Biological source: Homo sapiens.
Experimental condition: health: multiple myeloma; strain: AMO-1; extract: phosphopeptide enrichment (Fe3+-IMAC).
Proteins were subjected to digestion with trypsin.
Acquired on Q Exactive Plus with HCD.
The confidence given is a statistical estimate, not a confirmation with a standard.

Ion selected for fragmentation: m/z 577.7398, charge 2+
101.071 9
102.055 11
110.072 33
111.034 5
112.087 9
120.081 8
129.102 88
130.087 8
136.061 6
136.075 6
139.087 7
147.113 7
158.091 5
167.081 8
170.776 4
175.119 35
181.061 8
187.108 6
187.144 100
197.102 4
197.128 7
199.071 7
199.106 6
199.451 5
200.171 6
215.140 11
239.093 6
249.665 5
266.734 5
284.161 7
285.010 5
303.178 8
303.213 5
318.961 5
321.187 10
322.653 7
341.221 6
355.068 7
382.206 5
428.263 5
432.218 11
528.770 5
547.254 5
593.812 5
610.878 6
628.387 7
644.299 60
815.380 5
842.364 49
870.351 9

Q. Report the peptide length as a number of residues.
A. 9 amino acid residues.

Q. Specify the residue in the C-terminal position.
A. Arginine (R)

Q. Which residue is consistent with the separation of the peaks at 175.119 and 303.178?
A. Between the peaks lies a gap of 128.059, matching glutamine (Q), for which the residue mass is 128.059.

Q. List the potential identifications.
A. TIS[+79.9663]EPDEQR - almost certain, 99%

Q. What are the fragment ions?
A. 101.071 = Imm-Q, 102.055 = Imm-E, 112.087 = Imm-R-NH3, 158.091 = y1-NH3, 175.119 = y1, 187.144 = a2, 197.128 = b2-H2O, 215.140 = b2, 284.161 = b3-H3PO4, 303.178 = y2, 322.653 = y5(2+), 432.218 = y3, 547.254 = y4, 644.299 = y5, 842.364 = y7-H3PO4